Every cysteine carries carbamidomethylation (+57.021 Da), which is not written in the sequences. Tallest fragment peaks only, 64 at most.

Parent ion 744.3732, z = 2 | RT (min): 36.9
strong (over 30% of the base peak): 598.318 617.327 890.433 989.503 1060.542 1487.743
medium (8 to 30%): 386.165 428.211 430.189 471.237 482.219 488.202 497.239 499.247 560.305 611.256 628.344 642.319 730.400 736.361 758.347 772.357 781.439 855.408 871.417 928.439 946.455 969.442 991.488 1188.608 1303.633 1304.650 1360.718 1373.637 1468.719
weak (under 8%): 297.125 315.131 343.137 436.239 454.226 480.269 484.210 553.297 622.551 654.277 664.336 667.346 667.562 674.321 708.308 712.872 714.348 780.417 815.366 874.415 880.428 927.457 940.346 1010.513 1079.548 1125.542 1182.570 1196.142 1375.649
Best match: LADQAVCIGPASSAK
Conf.: firm
Other candidates: none found
Modified residues: only the fixed ones
Chemical formula: C62H106N18O22S
Calculated monoisotopic mass: 1486.7450 Da
Error: -8.8 ppm
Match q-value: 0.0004
Order not fixed by the main ion series: L1-A2, P10-K15
Annotation:
internal ADQ: 315.13
internal ADQA: 386.17
b4: 428.21
b5-NH3: 482.22
b5: 499.25
y6: 560.31
b6: 598.32
y7: 617.33
y8: 730.40
b7: 758.35
b8: 871.42
y9: 890.43
b9: 928.44
y10: 989.50
y11: 1060.54
y12: 1188.61
y13: 1303.63
parent: 1487.74

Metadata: Proteins were proteolysed with trypsin. Note that the instrument was timsTOF Pro.